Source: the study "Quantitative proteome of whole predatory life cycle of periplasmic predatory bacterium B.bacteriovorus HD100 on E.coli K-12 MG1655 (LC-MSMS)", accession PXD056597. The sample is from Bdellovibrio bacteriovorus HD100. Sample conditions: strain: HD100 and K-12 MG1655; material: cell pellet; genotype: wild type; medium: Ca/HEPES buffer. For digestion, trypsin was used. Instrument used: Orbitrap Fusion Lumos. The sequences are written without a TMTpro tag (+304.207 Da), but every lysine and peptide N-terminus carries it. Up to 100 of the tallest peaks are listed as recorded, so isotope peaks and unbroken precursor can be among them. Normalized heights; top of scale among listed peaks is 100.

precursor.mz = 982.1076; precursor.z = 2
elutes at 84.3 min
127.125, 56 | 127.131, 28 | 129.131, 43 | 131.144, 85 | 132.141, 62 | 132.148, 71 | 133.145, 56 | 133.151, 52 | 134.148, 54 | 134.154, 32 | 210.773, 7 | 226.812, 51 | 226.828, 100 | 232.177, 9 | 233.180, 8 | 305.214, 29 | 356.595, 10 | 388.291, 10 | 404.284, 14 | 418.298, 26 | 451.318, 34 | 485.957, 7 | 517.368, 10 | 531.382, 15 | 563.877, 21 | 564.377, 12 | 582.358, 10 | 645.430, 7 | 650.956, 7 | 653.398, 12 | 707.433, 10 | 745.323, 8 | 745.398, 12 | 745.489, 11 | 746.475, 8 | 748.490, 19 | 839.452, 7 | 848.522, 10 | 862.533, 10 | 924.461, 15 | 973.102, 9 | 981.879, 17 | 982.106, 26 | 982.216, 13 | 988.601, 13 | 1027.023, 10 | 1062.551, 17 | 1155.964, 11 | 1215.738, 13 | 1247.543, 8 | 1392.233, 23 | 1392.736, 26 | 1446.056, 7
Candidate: VIQTELLNPLSK
Assignment confidence: almost certain
Alternatives: nothing close
Molecular formula: C77[13C]14H157N17[15N]4O25 | Calculated monoisotopic mass: 1962.2011 Da | Matched intensity: 59% | Backbone bonds with an ion: 8 of 11 | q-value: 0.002 | Species: Bdellovibrio bacteriovorus | Observed mass: 1962.201 Da | Order taken from the database: E5-L6, P9-S11
Assignments:
| m/z | ion |
|---|---|
| 131.144 | tag reporter |
| 132.148 | tag reporter |
| 132.141 | tag reporter |
| 127.125 | tag reporter |
| 133.145 | tag reporter |
| 134.148 | tag reporter |
| 133.151 | tag reporter |
| 129.131 | tag reporter |
| 451.318 | y(1) |
| 134.154 | tag reporter |
| 305.214 | intact tag |
| 127.131 | tag reporter |
| 982.106 | parent++ |
| 748.490 | y(4) |
| 404.284 | b(1) |
| 1215.738 | b(8) |
| 988.601 | b(6) |
| 517.368 | b(2) |
| 862.533 | y(5) |
| 973.102 | parent-H2O++ |
| 746.475 | b(4) |
| 645.430 | b(3) |